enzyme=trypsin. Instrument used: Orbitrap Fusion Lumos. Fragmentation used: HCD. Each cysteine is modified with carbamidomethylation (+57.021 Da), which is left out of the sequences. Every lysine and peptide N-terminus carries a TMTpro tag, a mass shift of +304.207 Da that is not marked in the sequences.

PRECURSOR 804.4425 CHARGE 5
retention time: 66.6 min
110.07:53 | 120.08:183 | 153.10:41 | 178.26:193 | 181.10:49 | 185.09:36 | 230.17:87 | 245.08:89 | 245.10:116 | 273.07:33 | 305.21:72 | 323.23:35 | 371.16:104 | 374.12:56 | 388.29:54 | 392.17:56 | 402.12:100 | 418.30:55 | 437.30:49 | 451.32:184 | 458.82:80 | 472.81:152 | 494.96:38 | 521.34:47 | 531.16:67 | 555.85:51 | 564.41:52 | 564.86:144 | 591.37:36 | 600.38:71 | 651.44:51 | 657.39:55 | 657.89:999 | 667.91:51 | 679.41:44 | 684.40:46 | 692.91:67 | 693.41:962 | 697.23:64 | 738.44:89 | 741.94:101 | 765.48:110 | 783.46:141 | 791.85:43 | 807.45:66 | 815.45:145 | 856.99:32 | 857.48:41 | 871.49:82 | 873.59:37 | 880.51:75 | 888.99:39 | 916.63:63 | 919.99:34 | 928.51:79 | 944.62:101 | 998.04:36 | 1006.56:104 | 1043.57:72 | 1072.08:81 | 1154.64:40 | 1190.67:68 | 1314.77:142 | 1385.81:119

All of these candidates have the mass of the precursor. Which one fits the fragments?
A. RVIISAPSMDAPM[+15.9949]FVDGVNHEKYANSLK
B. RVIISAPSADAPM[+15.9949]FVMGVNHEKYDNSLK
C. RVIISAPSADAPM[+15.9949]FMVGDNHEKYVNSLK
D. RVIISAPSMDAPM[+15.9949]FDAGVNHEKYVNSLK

B - RVIISAPSADAPM[+15.9949]FVMGVNHEKYDNSLK. Totals of matched b and y ions: 10 for A, 25 for B, 19 for C and 10 for D.

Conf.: 0.98
What each peak is: 110.07 immonium H, 120.08 immonium F, 185.09 int PS, 245.10 int PM[+15.9949], 305.21 cleaved tag, 371.16 int PSAD, 392.17 int PM[+15.9949]F, 437.30 b5++, 451.32 y1, 472.81 b6++, 521.34 b7++, 555.85 b8-H2O++, 564.41 y2, 564.86 b8++, 591.37 b9-H2O++, 600.38 b9++, 651.44 y3, 657.89 b10++, 684.40 b11-H2O++, 693.41 b11++, 738.44 y7++, 741.94 b12++, 765.48 y4, 815.45 b13++, 871.49 y9++, 873.59 b5, 880.51 y5, 888.99 b14++, 916.63 a6, 919.99 y10-NH3++, 928.51 y10++, 944.62 b6, 998.04 y12-NH3++, 1006.56 y12++, 1043.57 y6, 1072.08 y13++, 1314.77 b10, 1385.81 b11